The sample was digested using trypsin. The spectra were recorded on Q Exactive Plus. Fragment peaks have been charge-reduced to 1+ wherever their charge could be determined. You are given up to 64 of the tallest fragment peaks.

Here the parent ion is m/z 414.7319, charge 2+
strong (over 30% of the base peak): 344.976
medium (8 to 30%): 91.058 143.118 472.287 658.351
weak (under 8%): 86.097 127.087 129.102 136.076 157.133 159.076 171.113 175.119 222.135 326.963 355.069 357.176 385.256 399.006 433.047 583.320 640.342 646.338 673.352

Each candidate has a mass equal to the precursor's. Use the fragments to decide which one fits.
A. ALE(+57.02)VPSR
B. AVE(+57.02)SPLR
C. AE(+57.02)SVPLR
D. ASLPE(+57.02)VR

Answer: B (AVE(+57.02)SPLR). The matched b and y ions number 1 for A, 6 for B, 2 for C and 2 for D.

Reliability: probable, 90%
Assigned peaks:
Imm-L/I: 86.097
a2: 143.118
b2: 171.113
y1: 175.119
b3: 357.176
y3: 385.256
y4: 472.287
y5-H2O: 640.342
y5: 658.351